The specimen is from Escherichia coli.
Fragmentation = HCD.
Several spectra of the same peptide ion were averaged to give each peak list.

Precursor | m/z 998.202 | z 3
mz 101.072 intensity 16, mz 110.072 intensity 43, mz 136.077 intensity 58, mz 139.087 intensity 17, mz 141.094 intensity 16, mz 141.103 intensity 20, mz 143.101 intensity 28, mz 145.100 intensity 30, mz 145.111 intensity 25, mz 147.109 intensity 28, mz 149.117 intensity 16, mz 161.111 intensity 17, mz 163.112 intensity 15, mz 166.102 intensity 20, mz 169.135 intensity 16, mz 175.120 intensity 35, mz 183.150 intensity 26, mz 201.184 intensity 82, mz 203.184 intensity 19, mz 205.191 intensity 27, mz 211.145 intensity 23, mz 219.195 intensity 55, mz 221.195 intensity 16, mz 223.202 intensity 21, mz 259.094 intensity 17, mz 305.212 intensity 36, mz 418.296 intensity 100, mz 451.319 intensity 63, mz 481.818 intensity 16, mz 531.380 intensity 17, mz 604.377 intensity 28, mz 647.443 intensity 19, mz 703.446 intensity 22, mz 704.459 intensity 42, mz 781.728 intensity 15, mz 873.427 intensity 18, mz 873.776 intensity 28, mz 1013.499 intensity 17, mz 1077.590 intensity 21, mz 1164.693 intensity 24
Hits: {"(+304.21)-LWVASTDYTGEMAVSDEILK(+304.21)R": "strong, 90%"}
Molecular formula: C119[13C]14H214N32[15N]2O41S; Calculated monoisotopic mass: 2991.5837 Da; Share of listed intensity explained: 30%; Backbone bonds with an ion: 7 of 20; Protein: Isoleucine--tRNA ligase (ileS, P00956); Organism: Escherichia coli; Order taken from the database: A4-D7, Y8-V14, S15-D16, E17-K20
Peak annotations: 136.077 (imm(Y)), 175.120 (y1), 305.212 (tag ion), 418.296 (b1), 481.818 (y5++), 604.377 (b2), 703.446 (b3), 1077.590 (b7), 1164.693 (y7)